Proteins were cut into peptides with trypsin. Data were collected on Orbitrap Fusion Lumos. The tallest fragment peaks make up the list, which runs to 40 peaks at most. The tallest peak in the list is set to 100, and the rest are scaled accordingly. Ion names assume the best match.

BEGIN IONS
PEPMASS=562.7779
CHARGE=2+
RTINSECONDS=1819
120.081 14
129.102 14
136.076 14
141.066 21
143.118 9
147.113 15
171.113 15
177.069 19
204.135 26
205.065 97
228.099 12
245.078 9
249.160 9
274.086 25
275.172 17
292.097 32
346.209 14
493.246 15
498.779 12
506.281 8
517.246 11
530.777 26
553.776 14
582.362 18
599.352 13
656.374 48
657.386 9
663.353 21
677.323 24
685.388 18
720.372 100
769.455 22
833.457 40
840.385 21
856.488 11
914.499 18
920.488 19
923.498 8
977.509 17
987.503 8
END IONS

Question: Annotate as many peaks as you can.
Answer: y(1) at 147.113, y(3) at 275.172, y(4) at 346.209, y(5) at 493.246, y(7) at 663.353, y(8) at 720.372, y(9) at 833.457, y(10) at 920.488, y(11) at 977.509, b(2) at 205.065, b(3) at 292.097, y(1)-18 at 129.102, y(7)-64 at 599.352, y(8)-64 at 656.374, y(9)-64 at 769.455, y(10)-64 at 856.488, b(2)-64 at 141.066, b(3)-64 at 228.099, b(3)-18 at 274.086, a(2) at 177.069, precursor-64^2+ at 530.777, precursor-18^2+ at 553.776, int. LG-28 at 143.118, int. LG at 171.113

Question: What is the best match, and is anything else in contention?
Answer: M(+15.99)GSLGGLM(+15.99)AGAK
Confidence in the match: 0.99

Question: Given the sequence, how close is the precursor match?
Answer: Calculated m/z 562.7756 implies an error of +4.2 ppm.